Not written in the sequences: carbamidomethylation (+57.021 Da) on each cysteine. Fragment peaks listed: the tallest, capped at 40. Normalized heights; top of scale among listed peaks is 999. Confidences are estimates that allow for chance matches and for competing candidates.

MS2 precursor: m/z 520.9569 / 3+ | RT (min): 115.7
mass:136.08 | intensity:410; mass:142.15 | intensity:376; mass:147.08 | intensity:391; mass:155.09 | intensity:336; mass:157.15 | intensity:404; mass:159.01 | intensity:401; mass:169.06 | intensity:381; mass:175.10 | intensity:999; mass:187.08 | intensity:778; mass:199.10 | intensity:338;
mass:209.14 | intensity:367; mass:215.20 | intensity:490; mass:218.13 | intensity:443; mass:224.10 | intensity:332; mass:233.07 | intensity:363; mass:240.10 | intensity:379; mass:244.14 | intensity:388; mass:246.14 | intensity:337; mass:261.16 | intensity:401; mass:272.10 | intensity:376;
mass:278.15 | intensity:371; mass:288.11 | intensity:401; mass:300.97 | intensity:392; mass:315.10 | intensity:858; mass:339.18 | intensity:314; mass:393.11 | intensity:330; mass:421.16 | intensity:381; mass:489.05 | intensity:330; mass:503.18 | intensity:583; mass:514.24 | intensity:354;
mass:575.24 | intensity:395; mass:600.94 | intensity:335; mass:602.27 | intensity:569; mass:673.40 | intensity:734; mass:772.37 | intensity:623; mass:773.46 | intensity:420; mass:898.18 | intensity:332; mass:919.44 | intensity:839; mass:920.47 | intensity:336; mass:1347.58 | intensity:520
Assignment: LTPGCLFVALKGER
Probability correct: 99%
Modified residues: only the fixed ones
Elemental formula: C70H117N19O19S
Cleavages seen: 7 of 13
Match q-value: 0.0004
Residues whose order the peaks leave open: L1-T2, P3-L6, L10-K11, G12-E13
Fragment annotation: y1 = 175.10, y8 = 919.44, a2 = 187.08, y6 = 673.40, y7 = 772.37, y5 = 602.27, b2 = 215.20, y8 iso1 = 920.47, b11^2+ = 600.94

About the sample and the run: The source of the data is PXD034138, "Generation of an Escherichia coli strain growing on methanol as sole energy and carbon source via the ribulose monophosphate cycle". The sample was taken from Escherichia coli. The study compares the proteome of an ancestral methanol-dependent Escherichia coli strain (BW25113 ΔfrmA ΔtpiA expressing mdh, hps and phi) grown on methanol plus pyruvate with that of an evolved synthetic methylotroph grown on methanol alone. Five biological replicate cultures per strain were harvested at mid-exponential phase and analysed by label-free proteomics. Experimental condition: material: cells. Protein cleavage by trypsin. The measurements were made on Orbitrap Fusion Lumos. The fragment scans are low resolution (about ±0.5 m/z).